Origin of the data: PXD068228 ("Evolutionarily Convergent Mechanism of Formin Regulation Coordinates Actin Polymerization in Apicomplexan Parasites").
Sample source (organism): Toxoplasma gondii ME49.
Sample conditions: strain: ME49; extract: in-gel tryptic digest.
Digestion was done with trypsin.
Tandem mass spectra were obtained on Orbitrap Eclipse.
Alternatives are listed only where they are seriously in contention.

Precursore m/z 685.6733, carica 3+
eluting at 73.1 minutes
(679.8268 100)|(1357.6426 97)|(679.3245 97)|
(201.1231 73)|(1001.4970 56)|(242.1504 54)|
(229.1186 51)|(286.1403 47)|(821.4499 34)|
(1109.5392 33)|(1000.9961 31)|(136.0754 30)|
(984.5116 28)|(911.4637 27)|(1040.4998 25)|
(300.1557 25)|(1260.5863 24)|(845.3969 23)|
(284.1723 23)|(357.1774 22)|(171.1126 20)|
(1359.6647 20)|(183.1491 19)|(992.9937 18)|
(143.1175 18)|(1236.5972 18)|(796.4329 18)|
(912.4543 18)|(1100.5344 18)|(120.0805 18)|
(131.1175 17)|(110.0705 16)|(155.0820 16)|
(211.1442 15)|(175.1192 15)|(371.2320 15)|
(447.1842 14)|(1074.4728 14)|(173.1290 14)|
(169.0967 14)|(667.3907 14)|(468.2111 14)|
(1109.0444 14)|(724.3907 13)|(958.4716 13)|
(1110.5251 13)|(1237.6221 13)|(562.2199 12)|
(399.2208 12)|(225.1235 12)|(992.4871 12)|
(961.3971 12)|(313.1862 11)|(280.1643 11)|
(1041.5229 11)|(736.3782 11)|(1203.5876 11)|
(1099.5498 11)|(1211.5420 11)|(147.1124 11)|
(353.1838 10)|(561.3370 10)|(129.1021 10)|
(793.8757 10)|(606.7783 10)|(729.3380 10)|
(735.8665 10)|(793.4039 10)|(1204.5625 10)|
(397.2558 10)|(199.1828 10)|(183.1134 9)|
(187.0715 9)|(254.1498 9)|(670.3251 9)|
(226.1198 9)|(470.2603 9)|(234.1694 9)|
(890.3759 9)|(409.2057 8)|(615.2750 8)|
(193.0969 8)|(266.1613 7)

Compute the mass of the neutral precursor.
Result 2053.998 Da; calc: (m/z − 1.00728) × 3.

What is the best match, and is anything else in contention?
VEGLADIPGYEDEAQALHK (prob. 99%)

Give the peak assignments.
[(147.1124, "y1"), (284.1723, "y2"), (397.2558, "y3"), (667.3907, "y6"), (796.4329, "y7"), (911.4637, "y8"), (1040.4998, "y9"), (1260.5863, "y11"), (1357.6426, "y12"), (679.3245, "y12++"), (735.8665, "y13++"), (229.1186, "b2"), (286.1403, "b3"), (399.2208, "b4"), (470.2603, "b5"), (129.1021, "y1-H2O"), (266.1613, "y2-H2O"), (670.3251, "y12-H2O++"), (201.1231, "a2"), (371.2320, "a4"), (242.1504, "int. GLA"), (300.1557, "int. EGL"), (313.1862, "int. QAL"), (357.1774, "int. GLAD"), (110.0705, "immonium H"), (136.0754, "immonium Y"), (679.8268, "y12++ M+1")]

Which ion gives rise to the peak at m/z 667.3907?
The signal at m/z 667.3907 corresponds to y6, namely the last 6 residues (AQALHK), charge 1+.

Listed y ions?
y1, y2, y3, y6, y7, y8, y9, y11, y12 and y13.